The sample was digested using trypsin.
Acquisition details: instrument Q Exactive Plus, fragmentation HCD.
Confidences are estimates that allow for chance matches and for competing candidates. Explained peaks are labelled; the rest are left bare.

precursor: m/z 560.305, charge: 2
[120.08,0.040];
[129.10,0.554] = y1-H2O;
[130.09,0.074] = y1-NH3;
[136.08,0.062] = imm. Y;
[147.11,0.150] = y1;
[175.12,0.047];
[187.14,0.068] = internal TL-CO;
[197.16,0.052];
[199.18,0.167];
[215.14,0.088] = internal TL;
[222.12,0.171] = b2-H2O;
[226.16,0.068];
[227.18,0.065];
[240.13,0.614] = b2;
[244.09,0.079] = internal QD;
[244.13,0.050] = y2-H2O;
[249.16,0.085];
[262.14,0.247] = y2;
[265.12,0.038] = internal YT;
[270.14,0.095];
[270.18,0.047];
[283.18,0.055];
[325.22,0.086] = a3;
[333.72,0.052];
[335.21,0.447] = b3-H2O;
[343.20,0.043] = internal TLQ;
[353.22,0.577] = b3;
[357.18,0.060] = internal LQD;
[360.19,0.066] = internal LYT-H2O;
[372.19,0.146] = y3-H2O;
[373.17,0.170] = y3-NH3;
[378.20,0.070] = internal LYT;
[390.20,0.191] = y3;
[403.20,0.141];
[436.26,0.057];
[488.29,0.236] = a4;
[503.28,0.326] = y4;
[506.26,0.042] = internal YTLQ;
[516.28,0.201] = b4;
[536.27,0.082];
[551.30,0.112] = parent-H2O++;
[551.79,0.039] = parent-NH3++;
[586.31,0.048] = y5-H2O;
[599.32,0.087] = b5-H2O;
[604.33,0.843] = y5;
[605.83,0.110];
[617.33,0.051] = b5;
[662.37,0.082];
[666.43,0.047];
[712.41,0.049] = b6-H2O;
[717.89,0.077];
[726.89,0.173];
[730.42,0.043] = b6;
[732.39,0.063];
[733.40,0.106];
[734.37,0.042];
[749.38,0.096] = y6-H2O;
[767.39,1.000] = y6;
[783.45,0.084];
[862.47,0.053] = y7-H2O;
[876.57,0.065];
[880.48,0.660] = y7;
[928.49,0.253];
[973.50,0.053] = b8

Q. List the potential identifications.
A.
1. [-17.0265]-QKLYTLQDK [99%]